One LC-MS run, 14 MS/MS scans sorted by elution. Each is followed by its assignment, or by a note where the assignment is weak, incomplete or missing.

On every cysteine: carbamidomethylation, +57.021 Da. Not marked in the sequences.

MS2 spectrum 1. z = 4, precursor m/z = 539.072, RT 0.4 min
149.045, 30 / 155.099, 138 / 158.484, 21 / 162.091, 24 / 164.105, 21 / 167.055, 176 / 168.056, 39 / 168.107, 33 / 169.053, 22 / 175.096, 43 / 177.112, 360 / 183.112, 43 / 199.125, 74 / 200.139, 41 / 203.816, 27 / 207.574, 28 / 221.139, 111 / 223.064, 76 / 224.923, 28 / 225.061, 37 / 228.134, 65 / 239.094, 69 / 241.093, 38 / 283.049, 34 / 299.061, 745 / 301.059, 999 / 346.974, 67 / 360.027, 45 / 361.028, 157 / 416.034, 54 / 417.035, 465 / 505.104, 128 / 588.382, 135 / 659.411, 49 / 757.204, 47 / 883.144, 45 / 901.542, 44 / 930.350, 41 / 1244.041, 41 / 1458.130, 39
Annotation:
588.382,y5
659.411,y6 +A
901.542,y8 +EL
228.134,b2 +IN
200.139,a2
Candidate: INLNETIKNLVELATLARK (possible, 60%)

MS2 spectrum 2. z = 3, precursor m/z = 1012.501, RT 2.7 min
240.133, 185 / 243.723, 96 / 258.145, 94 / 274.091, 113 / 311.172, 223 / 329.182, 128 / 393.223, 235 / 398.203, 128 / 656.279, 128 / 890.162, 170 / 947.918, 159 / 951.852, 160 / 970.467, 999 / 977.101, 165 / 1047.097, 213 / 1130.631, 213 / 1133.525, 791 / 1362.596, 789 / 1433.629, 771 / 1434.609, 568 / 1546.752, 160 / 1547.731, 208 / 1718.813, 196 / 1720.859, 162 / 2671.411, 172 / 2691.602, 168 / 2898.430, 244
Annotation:
393.223,y3 +FAR
311.172,y5++ +EV
970.467,y8 +GYE
1133.525,y9 +Y
1362.596,y11 +ND
1433.629,y12 +A
1718.813,y15 +TAI
258.145,b3 +GLS
329.182,b4 +A
240.133,b3-H2O
Candidate: GLSAISLSTDTSALTAIANDYGYEEVFAR (possible, 45%); alternatively GLSALSLSTDTSALTAIANDYGYEEVFAR (possible, 45%)
Mass alone cannot separate the I and L versions.

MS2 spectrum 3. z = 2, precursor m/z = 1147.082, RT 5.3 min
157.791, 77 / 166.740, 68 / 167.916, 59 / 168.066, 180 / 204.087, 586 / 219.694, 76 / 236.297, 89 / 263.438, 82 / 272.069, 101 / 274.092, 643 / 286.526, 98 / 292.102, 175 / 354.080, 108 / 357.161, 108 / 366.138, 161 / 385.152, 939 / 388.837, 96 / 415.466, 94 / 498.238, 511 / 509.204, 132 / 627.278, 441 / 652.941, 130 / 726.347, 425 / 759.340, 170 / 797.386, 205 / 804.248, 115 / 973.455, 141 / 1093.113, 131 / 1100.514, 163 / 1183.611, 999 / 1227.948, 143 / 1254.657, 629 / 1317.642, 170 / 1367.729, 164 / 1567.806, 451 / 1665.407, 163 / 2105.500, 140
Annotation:
509.204,y4
759.340,y6 +HL
1183.611,y10
272.069,b2 +(pyro)-QC
385.152,b3 +L
498.238,b4 +L
627.278,b5 +E
357.161,a3
Candidate: (pyro)-QCLLEAAELVPITLHLSCDK (probable, 90%)
Formula: C100H165N25O32S2
Calculated mass: 2292.1494 Da
Cleavages seen: 7 of 19

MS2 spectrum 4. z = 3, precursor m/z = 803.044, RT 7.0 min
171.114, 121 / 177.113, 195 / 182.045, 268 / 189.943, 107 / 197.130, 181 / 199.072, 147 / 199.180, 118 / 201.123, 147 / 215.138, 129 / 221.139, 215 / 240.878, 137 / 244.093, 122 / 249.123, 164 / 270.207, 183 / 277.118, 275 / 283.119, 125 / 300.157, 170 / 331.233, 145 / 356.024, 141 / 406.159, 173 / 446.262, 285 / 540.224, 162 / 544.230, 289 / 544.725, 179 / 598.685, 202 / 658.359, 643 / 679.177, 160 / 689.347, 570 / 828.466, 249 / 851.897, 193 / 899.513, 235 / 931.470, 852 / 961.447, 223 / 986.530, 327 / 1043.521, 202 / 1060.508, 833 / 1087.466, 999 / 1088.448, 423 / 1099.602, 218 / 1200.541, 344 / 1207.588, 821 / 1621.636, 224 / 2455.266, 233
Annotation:
331.233,y3 +ALK
446.262,y4 +D
689.347,y6 +NE
931.470,y8 +EI
1060.508,y9 +E
1207.588,y10 +F
1087.466,b9
544.230,b9++
1200.541,b10 +I
199.072,b2-CH4SO
197.130,internal-TI-H2O
215.138,internal-TI
244.093,internal-NE
249.123,internal-FE-CO
277.118,internal-FE
300.157,internal-DAL
406.159,internal-FEE
540.224,internal-HLCE
Candidate: DM(ox)TIAHLCEIFEEINEDALK (probable, 90%)
Formula: C103H163N25O37S2
Calculated mass: 2406.1083 Da
Cleavages seen: 7 of 19

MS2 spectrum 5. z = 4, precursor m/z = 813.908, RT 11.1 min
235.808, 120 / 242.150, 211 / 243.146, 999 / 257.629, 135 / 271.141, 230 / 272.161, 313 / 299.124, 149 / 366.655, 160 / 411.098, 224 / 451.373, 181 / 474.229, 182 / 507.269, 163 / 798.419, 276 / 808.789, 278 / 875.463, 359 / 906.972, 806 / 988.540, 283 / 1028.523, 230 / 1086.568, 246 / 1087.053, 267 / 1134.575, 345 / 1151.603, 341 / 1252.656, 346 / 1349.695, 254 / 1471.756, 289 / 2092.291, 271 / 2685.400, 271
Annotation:
875.463,y7
988.540,y8 +L
1151.603,y9 +Y
1252.656,y10 +T
906.972,y16++
272.161,b3 +SIA
1134.575,y9-NH3
474.229,b5-H2O
242.150,internal-GIA
Candidate: SIAYGIAQSCFNQGATLAFTYLNESLEKR (possible, 60%)

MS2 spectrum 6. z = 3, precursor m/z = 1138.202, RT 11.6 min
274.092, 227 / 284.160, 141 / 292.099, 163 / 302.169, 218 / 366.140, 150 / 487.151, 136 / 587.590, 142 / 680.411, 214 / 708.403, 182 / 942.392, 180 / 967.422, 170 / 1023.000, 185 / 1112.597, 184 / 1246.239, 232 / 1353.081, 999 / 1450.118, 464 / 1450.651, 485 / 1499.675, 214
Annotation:
1353.081,y22++
1450.118,y24++ +GH
1499.675,y25++ +V
302.169,b3 +STI
708.403,b7
967.422,y7-NH3
284.160,b3-H2O
Candidate: STIIVGHPEENEGEFEELSAFLDEFRFDR (possible, 60%)

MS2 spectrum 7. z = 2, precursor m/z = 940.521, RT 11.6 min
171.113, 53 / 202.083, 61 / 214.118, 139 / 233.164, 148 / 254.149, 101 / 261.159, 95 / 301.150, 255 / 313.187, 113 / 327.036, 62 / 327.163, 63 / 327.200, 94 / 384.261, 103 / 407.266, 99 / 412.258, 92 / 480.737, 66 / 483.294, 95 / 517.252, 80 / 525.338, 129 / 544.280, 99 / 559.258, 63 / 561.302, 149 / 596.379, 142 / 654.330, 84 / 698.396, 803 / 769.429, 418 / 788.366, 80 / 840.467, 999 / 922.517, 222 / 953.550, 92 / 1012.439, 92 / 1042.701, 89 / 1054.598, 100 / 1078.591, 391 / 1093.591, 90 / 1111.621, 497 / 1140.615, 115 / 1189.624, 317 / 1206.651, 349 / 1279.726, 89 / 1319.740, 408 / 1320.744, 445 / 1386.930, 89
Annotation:
407.266,y3 +FLK
922.517,y7
1078.591,y9 +GV
1206.651,y10 +Q
1319.740,y11 +I
261.159,b2 +LF
561.302,b5 +SNV
1189.624,y10-NH3
544.280,b5-NH3
233.164,a2
301.150,internal-SNV
327.200,internal-NVI
1320.744,y11 isotope
Candidate: LFSNVIQGVCILEFLK (probable, 90%)
Formula: C88H142N20O23S
Calculated mass: 1879.0277 Da
Cleavages seen: 6 of 15

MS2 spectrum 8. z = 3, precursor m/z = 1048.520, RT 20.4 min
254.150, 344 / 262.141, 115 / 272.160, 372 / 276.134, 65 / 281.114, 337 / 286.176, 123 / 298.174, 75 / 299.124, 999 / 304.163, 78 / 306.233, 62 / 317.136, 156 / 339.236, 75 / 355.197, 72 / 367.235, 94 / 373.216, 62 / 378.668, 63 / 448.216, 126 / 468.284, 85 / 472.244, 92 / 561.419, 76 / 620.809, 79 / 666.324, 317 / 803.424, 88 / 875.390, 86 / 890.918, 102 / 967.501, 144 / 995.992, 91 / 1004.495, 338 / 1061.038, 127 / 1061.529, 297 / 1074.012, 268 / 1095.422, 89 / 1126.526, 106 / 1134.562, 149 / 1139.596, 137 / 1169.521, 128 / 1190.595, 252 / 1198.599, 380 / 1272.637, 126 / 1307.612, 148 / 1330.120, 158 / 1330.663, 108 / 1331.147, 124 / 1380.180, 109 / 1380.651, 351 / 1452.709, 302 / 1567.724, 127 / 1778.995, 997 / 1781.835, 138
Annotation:
262.141,y2 +DK
448.216,y3 +W
666.324,y5 +AF
1169.521,y9
1452.709,y12 +GLL
1567.724,y13 +D
890.918,y16++ +GGV
1004.495,y18++ +NL
1061.038,y19++ +L
1134.562,y20++ +F
1198.599,y22++ +GA
1380.180,y25++ +TDF
272.160,b3 +VAT
995.992,y18-NH3++
254.150,b3-H2O
367.235,b4-H2O
468.284,b5-H2O
276.134,internal-FGA
286.176,internal-ATL
Candidate: VATLTDFGAFLNLGGVDGLLHNHDAFWDK (probable, 90%)
Formula: C145H211N37O42
Calculated mass: 3142.5512 Da
Cleavages seen: 13 of 28
Species: Helicobacter pylori

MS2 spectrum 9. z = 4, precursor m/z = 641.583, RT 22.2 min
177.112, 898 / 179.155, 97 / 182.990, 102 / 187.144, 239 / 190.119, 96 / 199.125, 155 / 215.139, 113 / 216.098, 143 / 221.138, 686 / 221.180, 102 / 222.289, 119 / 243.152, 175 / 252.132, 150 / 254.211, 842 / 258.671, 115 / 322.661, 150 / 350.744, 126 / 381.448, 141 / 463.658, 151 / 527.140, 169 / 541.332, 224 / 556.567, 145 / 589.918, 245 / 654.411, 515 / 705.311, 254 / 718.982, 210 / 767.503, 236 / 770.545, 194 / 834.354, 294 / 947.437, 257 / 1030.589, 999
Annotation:
705.311,y5
834.354,y6 +E
947.437,y7 +L
541.332,b5
654.411,b6 +I
767.503,b7 +L
Candidate: KLGLEILETLEVDYLEFCNHK (probable, 90%)
Formula: C116H183N27O36S
Calculated mass: 2562.3040 Da
Cleavages seen: 6 of 20

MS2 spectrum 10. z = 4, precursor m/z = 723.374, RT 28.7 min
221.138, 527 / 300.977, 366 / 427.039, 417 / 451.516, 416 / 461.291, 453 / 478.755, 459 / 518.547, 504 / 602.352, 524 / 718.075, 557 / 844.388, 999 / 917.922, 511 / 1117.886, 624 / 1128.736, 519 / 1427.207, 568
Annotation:
602.352,y5
844.388,b14++
917.922,b15++ +F
Candidate: DRNLQVFMTTHSQEFVEILDQVIK (possible, 60%)

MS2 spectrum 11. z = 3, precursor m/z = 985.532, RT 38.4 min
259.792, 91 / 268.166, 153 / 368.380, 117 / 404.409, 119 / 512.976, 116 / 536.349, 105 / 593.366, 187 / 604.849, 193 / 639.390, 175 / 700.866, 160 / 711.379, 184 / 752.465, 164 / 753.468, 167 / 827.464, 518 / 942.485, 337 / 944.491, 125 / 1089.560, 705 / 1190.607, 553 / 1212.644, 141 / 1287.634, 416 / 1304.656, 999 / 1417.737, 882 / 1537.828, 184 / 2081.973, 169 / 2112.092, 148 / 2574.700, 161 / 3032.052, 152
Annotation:
536.349,y4
593.366,y5 +G
827.464,y7 +YA
942.485,y8 +D
1089.560,y9 +F
1190.607,y10 +T
1304.656,y11 +N
1417.737,y12 +L
639.390,b6
752.465,b7 +I
604.849,b11++
1537.828,b14 +ETV
1287.634,y11-NH3
700.866,y12-NH3++
711.379,b13-NH3++
268.166,internal-PAV
Candidate: DKKPAVILDLDETVLNTFDYAGYLIK (probable, 90%)
Formula: C137H216N30O42
Calculated mass: 2953.5688 Da
Cleavages seen: 11 of 25

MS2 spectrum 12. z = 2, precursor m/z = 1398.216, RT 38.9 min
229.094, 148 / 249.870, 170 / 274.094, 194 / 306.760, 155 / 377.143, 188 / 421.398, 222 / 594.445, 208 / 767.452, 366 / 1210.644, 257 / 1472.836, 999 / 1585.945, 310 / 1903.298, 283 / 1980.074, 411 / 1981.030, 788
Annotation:
767.452,y6
1472.836,y12
1980.074,y16
377.143,b3 +DFN
Candidate: DFNPTQLSCFITYTNLITHQIIR (possible, 60%)

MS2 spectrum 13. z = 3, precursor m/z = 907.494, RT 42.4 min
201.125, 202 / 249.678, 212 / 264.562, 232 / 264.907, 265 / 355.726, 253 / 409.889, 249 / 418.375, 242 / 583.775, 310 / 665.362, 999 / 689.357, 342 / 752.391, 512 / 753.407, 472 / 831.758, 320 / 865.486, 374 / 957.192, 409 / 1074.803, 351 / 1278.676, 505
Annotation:
665.362,y5
752.391,y6 +S
865.486,y7 +I
1278.676,y11
Candidate: GIQDLERLYQLLGDLQISQNLYK (possible, 60%)

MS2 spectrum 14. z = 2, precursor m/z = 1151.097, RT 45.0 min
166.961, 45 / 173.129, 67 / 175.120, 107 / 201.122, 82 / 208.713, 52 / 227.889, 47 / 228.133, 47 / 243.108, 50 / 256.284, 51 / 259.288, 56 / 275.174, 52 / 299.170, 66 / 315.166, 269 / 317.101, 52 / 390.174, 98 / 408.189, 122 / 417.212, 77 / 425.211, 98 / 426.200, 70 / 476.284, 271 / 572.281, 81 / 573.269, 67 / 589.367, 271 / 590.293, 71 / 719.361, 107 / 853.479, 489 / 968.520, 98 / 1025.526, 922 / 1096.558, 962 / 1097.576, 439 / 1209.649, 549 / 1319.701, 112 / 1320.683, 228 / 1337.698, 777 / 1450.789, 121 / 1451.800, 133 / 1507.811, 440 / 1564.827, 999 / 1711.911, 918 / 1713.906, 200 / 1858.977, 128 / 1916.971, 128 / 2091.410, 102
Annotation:
175.120,y1 +R
476.284,y4 +STL
589.367,y5 +I
853.479,y7 +TY
1025.526,y9 +GD
1096.558,y10 +A
1209.649,y11 +L
1337.698,y12 +Q
1450.789,y13 +I
1507.811,y14 +G
1564.827,y15 +G
1711.911,y16 +F
1858.977,y17 +F
201.122,b2 +SL
315.166,b3 +N
590.293,b6 +AGF
1319.701,y12-H2O
1320.683,y12-NH3
425.211,b5-H2O
426.200,b5-NH3
572.281,b6-H2O
573.269,b6-NH3
719.361,b7-H2O
173.129,a2
228.133,internal-LN
243.108,internal-NAG
299.170,internal-LNA
390.174,internal-NAGF
1451.800,y13 isotope
Candidate: SLNAGFFGGIQLAGDTYISTLR (confident, 99%)
Formula: C104H161N27O32
Calculated mass: 2300.1801 Da
Cleavages seen: 15 of 21

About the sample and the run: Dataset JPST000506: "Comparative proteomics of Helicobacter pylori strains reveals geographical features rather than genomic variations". Experimental condition: organism: Helicobacter pylori. The digesting enzyme was trypsin.